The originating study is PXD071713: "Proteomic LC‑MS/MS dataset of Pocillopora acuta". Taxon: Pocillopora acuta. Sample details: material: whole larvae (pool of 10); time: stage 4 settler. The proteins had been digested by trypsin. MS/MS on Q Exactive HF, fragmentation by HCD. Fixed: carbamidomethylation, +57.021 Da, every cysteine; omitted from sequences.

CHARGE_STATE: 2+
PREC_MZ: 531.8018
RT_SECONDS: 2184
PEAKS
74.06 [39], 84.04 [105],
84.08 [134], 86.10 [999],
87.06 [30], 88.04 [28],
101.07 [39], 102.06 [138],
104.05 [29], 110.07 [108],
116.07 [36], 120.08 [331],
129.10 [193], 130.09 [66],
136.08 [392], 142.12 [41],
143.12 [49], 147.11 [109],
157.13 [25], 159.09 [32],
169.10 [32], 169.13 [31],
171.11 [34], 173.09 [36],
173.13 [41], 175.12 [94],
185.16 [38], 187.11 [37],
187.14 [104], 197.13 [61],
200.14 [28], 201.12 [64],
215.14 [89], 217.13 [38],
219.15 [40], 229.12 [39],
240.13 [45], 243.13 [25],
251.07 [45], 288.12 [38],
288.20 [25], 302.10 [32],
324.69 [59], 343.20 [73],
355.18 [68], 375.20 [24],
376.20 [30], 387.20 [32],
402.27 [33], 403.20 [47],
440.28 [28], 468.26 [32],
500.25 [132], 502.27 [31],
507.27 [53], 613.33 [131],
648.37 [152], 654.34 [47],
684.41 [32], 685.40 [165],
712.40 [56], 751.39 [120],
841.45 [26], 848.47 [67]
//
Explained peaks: 86.10 [imm. L/I]; 136.08 [imm. Y]; 129.10 [y1-H2O+]; 685.40 [y6+]; 84.08 [imm. K-NH3]; 147.11 [y1+]; 187.14 [a2+]; 215.14 [b2+]; 343.20 [y6++]; 355.18 [PWA internal]; 848.47 [y7+]; 130.09 [y1-NH3+]; 201.12 [y2-NH3+]; 197.13 [b2-H2O+]; 74.06 [imm. T]; 402.27 [y4+]; 159.09 [imm. W]; 468.26 [PWAL internal]; 200.14 [y2-H2O+]
Leading candidate: LTYPWALAK [99%]
Modifications: none
Formula: C53H79N11O12
Precursor error: -1.8 ppm
Bond coverage: 4 of 8
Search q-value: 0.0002
Order not fixed by the main ion series: L1-T2, P4-W5, A6-A8